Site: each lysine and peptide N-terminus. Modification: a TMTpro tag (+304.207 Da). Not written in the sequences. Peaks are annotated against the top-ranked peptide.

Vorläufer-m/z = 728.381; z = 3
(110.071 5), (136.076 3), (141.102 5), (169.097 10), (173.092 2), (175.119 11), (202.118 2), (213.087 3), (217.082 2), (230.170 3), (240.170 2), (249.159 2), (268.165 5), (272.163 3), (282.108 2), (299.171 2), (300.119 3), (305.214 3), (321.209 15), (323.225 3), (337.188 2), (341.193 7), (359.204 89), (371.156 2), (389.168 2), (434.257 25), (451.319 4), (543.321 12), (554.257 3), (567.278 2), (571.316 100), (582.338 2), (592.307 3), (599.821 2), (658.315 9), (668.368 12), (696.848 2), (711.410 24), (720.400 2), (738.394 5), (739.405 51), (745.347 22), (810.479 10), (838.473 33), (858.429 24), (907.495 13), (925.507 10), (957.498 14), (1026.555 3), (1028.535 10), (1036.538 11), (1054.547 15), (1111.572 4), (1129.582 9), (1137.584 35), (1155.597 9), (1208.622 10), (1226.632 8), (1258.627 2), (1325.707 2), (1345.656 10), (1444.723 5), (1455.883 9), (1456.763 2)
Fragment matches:
| m/z | ion |
|---|---|
| 110.071 | imm H |
| 141.102 | internal PA-CO |
| 169.097 | internal PA |
| 173.092 | internal TA |
| 175.119 | y1 |
| 213.087 | internal PD |
| 217.082 | internal SE |
| 268.165 | internal PAV |
| 282.108 | internal SPD-H2O |
| 300.119 | internal SPD |
| 305.214 | cleaved tag |
| 341.193 | y3-H2O |
| 359.204 | y3 |
| 389.168 | internal SETA |
| 434.257 | b1 |
| 543.321 | a2 |
| 554.257 | y5-NH3 |
| 571.316 | b2 |
| 658.315 | y6 |
| 668.368 | b3 |
| 711.410 | a4 |
| 739.405 | b4 |
| 745.347 | y7 |
| 810.479 | a5 |
| 838.473 | b5 |
| 858.429 | y8 |
| 907.495 | b6-H2O |
| 925.507 | b6 |
| 957.498 | y9 |
| 1026.555 | a7 |
| 1028.535 | y10 |
| 1036.538 | b7-H2O |
| 1054.547 | b7 |
| 1111.572 | y11-H2O |
| 1129.582 | y11 |
| 1137.584 | b8-H2O |
| 1155.597 | b8 |
| 1208.622 | b9-H2O |
| 1226.632 | b9 |
| 1258.627 | y12 |
| 1325.707 | b10 |
| 1345.656 | y13 |
| 1444.723 | y14 |
Plausible peptides:
- EHPAVSETAVISSPDPSR - 99%
Chemical formula: C87[13C]7H152N24[15N]2O33
Calculated monoisotopic mass: 2182.1191 Da
Protein: Acyl-coenzyme A synthetase ACSM2, mitochondrial (Acsm2, Q8K0L3)
Species: Mus musculus
Observed mass: 2182.121 Da
Termini: one end was not made by the enzyme

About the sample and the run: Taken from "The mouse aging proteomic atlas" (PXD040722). Species: Mus musculus. Sample details: strain: C57BL/6J; genotype: wild type; mixed in run: ages 6, 15, 24 and 30 months. Digestion of the proteins employed trypsin. MS/MS acquired on Orbitrap Fusion Lumos.